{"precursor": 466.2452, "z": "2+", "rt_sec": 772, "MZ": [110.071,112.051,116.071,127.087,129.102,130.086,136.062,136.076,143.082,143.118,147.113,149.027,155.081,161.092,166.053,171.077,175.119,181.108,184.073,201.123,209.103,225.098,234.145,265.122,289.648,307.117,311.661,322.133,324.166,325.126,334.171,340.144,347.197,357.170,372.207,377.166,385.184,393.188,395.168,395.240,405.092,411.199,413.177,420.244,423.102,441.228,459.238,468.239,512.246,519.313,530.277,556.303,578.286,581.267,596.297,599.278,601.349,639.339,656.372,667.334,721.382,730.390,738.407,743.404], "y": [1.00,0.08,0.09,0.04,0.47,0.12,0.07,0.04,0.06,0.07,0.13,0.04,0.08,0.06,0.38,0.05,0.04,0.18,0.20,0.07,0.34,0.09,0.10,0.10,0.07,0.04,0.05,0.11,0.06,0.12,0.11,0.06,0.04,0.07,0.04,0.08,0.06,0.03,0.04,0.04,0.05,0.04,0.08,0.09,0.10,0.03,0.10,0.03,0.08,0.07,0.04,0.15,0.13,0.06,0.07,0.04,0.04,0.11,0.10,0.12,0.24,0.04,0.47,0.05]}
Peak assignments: y(1) at 147.113; y(2) at 234.145; y(4) at 420.244; y(5) at 519.313; y(6) at 656.372; y(7) at 743.404; y(7)++ at 372.207; b(4) at 413.177; b(5) at 512.246; b(6) at 599.278; y(1)-H2O at 129.102; y(1)-NH3 at 130.086; b(2)-H2O at 171.077; b(4)-H2O at 395.168; b(6)-H2O at 581.267; a(2) at 161.092; a(4) at 385.184; int SHV at 324.166; int SHVS at 411.199; H immonium at 110.071
Peptide matches:
1) STSHVSVSK (firm)
Mods: none | Formula: C38H66N12O15 | Precursor error: -1.3 ppm | Intensity explained: 38% | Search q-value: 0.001 | Protein match: Mucin-5AC (MUC5AC, P98088) | Organism: Homo sapiens | Observed mass: 930.476 Da | Stretches of unproven order: S1-T2

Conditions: The sample derives from Homo sapiens. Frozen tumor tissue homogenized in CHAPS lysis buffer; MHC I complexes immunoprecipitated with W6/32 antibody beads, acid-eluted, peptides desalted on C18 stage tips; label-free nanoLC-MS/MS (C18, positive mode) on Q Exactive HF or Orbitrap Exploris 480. Experimental condition: material: lung tumor tissue; clinical group: non-small cell lung carcinoma; extract: MHC class I immunoprecipitation (W6/32), eluted peptides. No protease was added before measurement.